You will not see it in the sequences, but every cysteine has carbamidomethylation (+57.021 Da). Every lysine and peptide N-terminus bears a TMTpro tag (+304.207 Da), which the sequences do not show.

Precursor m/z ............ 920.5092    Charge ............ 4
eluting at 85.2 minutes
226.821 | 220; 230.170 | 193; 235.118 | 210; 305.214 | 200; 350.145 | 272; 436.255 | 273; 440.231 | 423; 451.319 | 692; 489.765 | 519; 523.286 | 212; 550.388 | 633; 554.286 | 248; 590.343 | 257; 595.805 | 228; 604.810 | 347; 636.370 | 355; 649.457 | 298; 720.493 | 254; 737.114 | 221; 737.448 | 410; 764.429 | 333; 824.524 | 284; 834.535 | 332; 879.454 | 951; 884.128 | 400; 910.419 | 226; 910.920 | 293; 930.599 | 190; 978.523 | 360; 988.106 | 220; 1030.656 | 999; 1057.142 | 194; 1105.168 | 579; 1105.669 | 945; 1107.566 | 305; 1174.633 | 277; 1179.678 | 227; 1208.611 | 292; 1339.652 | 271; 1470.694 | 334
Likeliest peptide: MSLQDVETMMPHDLVNAKPVNAVVK - 0.99
Modified residues: only the fixed ones; Mass error: -1.4 ppm; Cleavages seen: 19 of 24; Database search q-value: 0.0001; Protein's organism: Bdellovibrio bacteriovorus; Precursor neutral mass: 3678.008 Da; Order not shown by the fragments: P11-H12, L14-V15, N16-K18, P19-V20
Peak assignments:
235.118,int. PH
305.214,tag ion
350.145,int. PHD
436.255,b(1)
451.319,y(1)
523.286,b(2)
550.388,y(2)
636.370,b(3)
649.457,y(3)
720.493,y(4)
737.114,y(15)^3
737.448,y(15)^3+i
764.429,b(4)
824.524,y(10)^2
834.535,y(5)
879.454,b(5)
910.419,b(13)^2
910.920,b(13)^2+i
930.599,y(12)^2
978.523,b(6)
988.106,y(13)^2
1030.656,y(7)
1105.168,y(15)^2
1105.669,y(15)^2+i
1107.566,b(7)
1208.611,b(8)
1339.652,b(9)
1470.694,b(10)

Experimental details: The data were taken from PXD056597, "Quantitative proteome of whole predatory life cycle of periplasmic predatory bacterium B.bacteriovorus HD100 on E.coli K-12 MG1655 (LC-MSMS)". The sample was sourced from Bdellovibrio bacteriovorus HD100. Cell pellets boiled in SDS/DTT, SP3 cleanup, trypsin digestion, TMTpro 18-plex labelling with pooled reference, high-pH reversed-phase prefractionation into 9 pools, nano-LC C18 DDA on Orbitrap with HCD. Sample conditions: strain: HD100 and K-12 MG1655; material: cell pellet; genotype: wild type; medium: Ca/HEPES buffer. The sample was digested using trypsin. Measurements were performed with Orbitrap Fusion Lumos as the instrument.